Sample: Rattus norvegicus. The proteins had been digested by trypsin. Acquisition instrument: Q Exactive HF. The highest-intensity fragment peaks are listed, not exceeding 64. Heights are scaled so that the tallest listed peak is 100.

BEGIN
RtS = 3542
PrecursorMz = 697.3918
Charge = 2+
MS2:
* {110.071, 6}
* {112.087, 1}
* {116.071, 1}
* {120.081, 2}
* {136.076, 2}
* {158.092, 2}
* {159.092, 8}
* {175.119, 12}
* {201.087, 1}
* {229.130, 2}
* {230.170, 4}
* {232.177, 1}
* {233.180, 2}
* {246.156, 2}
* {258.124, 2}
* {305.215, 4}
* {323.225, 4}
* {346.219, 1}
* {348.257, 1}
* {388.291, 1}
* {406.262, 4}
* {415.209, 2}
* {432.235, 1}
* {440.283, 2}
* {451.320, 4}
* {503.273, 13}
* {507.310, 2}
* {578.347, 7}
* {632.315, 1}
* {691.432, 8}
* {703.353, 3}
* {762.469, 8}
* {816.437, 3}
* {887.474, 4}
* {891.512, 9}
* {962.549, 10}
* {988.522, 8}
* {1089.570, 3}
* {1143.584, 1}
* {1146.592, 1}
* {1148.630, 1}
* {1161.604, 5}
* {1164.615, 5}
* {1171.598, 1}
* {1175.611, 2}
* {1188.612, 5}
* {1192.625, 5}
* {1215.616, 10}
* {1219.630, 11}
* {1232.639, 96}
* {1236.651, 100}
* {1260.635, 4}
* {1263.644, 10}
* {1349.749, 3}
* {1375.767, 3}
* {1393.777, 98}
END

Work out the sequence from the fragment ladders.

The precursor appears at m/z 697.3918 with charge 2+; its neutral mass is 1392.769 Da.

The y ladder begins at 19.018 (water plus a proton) and is read from the C-terminus:
y1 175.119: +156.101 = R
y2 246.156: +71.037 = A
y3 432.235: +186.079 = W
y4 503.273: +71.038 = A
y5 632.315: +129.042 = E
y6 703.353: +71.038 = A
y7 816.437: +113.084 = L/I
y8 887.474: +71.037 = A
y9 988.522: +101.048 = T
Interval from the last y ion to the full peptide (MH+): 405.25 = T with the terminal +304.21

Series: b; read from: N-terminus; start: a proton (1.007):
b1 406.262: +405.255 = T with the terminal +304.21
b2 507.310: +101.048 = T
b3 578.347: +71.037 = A
b4 691.432: +113.085 = L/I
b5 762.469: +71.037 = A
b6 891.512: +129.043 = E
b7 962.549: +71.037 = A
b8 1148.630: +186.081 = W
Spacing between the final b ion and MH+ minus water: 227.14 = perhaps A + R, or L/I + N, or Q + V (order unknown)

Peptide matched to the spectrum: (tmtpro)-TTAIAEAWAR, computed mass 1392.769 Da. These steps cannot tell L from I.

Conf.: 99%
Labelled peaks:
immonium R-NH3: 112.087
y_1-NH3: 158.092
immonium W: 159.092
y_1: 175.119
y_2-NH3: 229.130
y_2: 246.156
tag ion: 305.215
b_1: 406.262
y_3-NH3: 415.209
y_3: 432.235
y_4: 503.273
b_2: 507.310
b_3: 578.347
y_5: 632.315
b_4: 691.432
y_6: 703.353
b_5: 762.469
y_7: 816.437
y_8: 887.474
b_6: 891.512
b_7: 962.549
y_9: 988.522
b_8: 1148.630
p: 1393.777